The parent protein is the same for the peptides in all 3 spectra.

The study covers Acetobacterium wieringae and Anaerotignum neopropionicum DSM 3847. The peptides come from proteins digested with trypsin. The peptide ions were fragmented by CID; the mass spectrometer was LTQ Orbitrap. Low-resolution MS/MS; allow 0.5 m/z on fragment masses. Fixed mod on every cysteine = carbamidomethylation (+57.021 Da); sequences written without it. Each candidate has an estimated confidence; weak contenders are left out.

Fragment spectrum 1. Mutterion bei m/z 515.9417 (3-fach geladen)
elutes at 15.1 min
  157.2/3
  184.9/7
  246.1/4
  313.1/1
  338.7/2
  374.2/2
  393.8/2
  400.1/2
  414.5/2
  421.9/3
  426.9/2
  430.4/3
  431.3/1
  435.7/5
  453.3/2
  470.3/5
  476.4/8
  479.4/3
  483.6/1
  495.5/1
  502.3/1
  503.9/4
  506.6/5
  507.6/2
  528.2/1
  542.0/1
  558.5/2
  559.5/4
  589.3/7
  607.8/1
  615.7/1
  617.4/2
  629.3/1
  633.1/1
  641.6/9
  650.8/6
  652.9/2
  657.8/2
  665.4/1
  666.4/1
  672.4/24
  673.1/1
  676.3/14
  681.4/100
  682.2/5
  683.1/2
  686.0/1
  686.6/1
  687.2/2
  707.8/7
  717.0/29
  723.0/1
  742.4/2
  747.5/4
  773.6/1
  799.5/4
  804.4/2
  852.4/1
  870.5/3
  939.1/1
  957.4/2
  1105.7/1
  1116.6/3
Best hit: IAGAKAETGASLDDVK (firm)
Fragment matches:
y2: 246.1
y8-H2O++: 393.8
b10-H2O++: 426.9
b11-H2O++: 470.3
y4: 476.4
b11++: 479.4
y5: 589.3
b7: 641.6
b14++: 650.8
y14-H2O++: 672.4
y6: 676.3
y14++: 681.4
y15++: 717.0
y7: 747.5
b9: 799.5
y8: 804.4
b10: 870.5

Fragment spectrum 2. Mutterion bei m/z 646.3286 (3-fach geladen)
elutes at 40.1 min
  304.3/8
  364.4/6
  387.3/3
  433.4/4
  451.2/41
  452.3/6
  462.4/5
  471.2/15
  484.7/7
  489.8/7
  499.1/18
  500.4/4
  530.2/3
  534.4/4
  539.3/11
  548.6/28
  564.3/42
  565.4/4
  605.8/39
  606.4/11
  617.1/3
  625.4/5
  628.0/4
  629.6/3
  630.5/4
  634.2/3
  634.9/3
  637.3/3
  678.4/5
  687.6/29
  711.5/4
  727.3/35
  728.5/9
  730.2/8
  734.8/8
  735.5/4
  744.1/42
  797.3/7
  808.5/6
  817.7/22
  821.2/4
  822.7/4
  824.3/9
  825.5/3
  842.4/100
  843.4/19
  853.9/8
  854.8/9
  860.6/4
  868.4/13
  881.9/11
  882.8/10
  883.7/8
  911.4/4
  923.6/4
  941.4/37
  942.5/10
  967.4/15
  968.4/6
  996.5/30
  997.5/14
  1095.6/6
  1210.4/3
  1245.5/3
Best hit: KPIQTADEIVDYLM(ox)ER (firm)
Fragment matches:
y2: 304.3
y5++: 364.4
y3: 451.2
y3 M+1: 452.3
y7++: 471.2
b9-H2O++: 489.8
b9++: 499.1
b10-H2O++: 539.3
b10++: 548.6
y4: 564.3
y4 M+1: 565.4
b11++: 605.8
b12++: 687.6
y5: 727.3
y5 M+1: 728.5
b13-H2O++: 734.8
b13++: 744.1
b14++: 817.7
y6-H2O: 824.3
y6-H2O M+1: 825.5
y6: 842.4
y6 M+1: 843.4
b15++: 881.9
y7: 941.4
y7 M+1: 942.5
b9: 996.5
b9 M+1: 997.5
b10: 1095.6

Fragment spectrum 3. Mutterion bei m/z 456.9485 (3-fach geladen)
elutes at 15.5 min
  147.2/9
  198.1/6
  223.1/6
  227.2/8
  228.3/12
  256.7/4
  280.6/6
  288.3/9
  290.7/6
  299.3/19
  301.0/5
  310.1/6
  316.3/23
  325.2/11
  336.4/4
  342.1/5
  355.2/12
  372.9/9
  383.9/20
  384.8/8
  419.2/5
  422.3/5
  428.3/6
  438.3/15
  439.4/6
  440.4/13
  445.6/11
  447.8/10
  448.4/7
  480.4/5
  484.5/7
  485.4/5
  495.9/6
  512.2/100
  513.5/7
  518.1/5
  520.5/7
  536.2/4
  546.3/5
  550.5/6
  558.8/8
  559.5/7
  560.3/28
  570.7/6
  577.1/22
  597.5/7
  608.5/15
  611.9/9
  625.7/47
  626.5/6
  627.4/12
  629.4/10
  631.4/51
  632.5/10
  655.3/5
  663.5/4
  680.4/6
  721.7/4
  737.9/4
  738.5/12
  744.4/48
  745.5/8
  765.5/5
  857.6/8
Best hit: RVQQILADKGIK (firm)
Fragment matches:
y1: 147.2
a2: 228.3
y3-H2O: 299.3
y6++: 316.3
y7++: 372.9
y4-NH3: 428.3
b4: 512.2
y5: 560.3
b11++: 611.9
b5: 625.7
b5 M+1: 626.5
y6: 631.4
y6 M+1: 632.5
b6: 738.5
y7: 744.4
y7 M+1: 745.5
y8: 857.6

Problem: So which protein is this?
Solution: phosphoenolpyruvate--glycerone phosphotransferase (dhaK_1, A0A1F2PKU9, Acetobacterium wieringae).

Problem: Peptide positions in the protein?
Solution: IAGAKAETGASLDDVK (159-174), KPIQTADEIVDYLMER (226-241), RVQQILADKGIK (275-286).

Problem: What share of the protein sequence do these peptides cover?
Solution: 44 of 331 amino acid residues (13%).